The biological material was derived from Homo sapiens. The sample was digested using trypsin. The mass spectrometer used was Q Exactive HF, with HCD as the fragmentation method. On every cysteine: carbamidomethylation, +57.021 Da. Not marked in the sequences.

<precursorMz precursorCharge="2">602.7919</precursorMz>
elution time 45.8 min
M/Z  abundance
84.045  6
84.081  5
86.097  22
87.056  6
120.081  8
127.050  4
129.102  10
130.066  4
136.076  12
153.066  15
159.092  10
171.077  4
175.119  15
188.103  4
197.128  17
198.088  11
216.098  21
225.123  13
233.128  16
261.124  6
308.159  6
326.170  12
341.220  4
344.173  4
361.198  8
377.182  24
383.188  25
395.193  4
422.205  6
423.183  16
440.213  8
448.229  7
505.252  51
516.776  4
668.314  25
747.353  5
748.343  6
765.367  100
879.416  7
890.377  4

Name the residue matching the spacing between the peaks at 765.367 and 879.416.
Spacing 114.049 -> asparagine (N), residue mass 114.043.

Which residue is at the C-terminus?
Arginine, written R.

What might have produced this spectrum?
[Gln->pyro-Glu]-QLTNPYGSWR 99%

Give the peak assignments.
a1	84.045
Imm-L/I	86.097
Imm-N	87.056
Imm-Y	136.076
Imm-W	159.092
y1	175.119
int(TN-28)	188.103
a2	197.128
int(TN-18)	198.088
int(TN)	216.098
b2	225.123
int(PY-28)	233.128
int(PY)	261.124
b3-18	308.159
b3	326.170
y2-17	344.173
y2	361.198
y6(2+)	383.188
b4-18	422.205
b4-17	423.183
b4	440.213
y3	448.229
y4	505.252
y5	668.314
y6-18	747.353
y6-17	748.343
y6	765.367
y7	879.416

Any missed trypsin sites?
Zero.